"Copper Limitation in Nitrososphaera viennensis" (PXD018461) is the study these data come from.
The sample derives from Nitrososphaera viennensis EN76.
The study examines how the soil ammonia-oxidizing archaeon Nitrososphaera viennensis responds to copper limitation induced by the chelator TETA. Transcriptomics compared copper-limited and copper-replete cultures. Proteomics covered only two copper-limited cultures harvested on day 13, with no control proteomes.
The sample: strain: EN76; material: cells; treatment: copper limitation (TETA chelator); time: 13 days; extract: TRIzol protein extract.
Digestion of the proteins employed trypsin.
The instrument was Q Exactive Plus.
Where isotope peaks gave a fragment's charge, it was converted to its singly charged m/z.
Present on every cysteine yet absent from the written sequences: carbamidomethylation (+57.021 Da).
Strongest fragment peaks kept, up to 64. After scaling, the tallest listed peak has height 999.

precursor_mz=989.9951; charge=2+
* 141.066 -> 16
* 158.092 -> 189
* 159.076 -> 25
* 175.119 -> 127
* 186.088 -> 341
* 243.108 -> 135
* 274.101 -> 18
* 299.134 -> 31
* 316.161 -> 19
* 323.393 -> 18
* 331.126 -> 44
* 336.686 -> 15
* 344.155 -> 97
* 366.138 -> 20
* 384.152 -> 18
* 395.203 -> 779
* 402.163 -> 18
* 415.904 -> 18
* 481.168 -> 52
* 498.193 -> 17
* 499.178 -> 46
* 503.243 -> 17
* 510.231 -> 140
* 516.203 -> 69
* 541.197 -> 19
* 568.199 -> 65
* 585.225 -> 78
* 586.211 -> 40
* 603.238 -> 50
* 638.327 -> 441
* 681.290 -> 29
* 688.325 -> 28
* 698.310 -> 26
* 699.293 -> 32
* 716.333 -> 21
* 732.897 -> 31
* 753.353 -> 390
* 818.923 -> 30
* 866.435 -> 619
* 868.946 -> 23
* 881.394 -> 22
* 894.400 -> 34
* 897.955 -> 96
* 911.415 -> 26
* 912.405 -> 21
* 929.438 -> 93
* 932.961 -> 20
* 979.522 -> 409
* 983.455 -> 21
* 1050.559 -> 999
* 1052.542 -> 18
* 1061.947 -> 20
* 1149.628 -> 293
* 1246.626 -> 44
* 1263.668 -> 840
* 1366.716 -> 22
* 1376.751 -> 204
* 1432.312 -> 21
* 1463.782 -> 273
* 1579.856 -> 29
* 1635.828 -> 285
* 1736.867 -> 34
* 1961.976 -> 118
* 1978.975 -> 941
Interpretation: NAGTGDSINVAIIDKDGYR
Estimated confidence: 99%
Molecular formula: C83H135N25O31
Theoretical neutral mass: 1977.9756 Da
Matched intensity: 91%
Backbone bonds with an ion: 16 of 18
Protein match: Proteasome subunit beta (psmB2, A0A060HI51)
Residues: 187-205
Residues the ladder does not order: G5-D6, G17-Y18
Matched peaks: 1050.559 y9+, 1978.975 parent+, 1263.668 y11+, 395.203 y3+, 866.435 y7+, 638.327 y5+, 979.522 y8+, 753.353 y6+, 186.088 b2+, 1149.628 y10+, 1635.828 y15+, 1463.782 y13+, 1376.751 y12+, 158.092 a2+, 510.231 y4+, 243.108 b3+, 175.119 y1+, 344.155 b4+, 929.438 b10+, 585.225 b7-H2O+, 516.203 b6+, 603.238 b7+, 499.178 b6-NH3+, 331.126 internal GTGD, 1246.626 y11-NH3+, 586.211 b7-NH3+, 1736.867 y16+, 699.293 b8-NH3+, 911.415 b10-H2O+, 698.310 b8-H2O+, 159.076 internal GT, 868.946 y16++, 983.455 b11-NH3+, 912.405 b10-NH3+, 932.961 y18++, 316.161 a4+, 274.101 internal TGD, 384.152 b5-NH3+, 498.193 b6-H2O+, 141.066 internal GT-H2O